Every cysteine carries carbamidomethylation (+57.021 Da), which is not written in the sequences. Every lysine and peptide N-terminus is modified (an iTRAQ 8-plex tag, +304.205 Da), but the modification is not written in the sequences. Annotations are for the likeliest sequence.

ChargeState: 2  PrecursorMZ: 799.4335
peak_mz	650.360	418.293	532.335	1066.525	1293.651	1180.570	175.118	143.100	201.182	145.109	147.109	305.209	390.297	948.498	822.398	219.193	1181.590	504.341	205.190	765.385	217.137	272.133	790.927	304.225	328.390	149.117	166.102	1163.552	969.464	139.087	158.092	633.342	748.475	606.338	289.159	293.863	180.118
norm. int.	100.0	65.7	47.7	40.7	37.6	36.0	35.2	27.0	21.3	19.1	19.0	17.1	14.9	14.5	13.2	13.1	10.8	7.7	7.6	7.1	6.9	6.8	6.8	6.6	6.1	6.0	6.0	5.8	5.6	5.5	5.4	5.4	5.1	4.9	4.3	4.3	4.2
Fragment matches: {"175.118": "y1", "289.159": "y2", "650.360": "y5", "765.385": "y6", "822.398": "y7", "969.464": "y8", "1066.525": "y9", "1180.570": "y10", "418.293": "b1", "532.335": "b2", "948.498": "b6", "158.092": "y1-NH3", "272.133": "y2-NH3", "633.342": "y5-NH3", "1163.552": "y10-NH3", "390.297": "a1", "504.341": "a2", "790.927": "parent-NH3++", "305.209": "cleaved tag"}
Matches:
1. LNPFGN(+0.98)TFLNR (0.99)
PTMs: deamidation on N6
Molecular formula: C66[13C]7H112N19[15N]O20
Calculated mass: 1596.8567 Da
Precursor mass error: -2.7 ppm
Intensity explained: 68%
Backbone bonds with an ion: 8 of 10
Observed mass: 1596.852 Da
Order taken from the database: T7-L9

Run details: The peptides result from digestion with trypsin. Run on Q Exactive.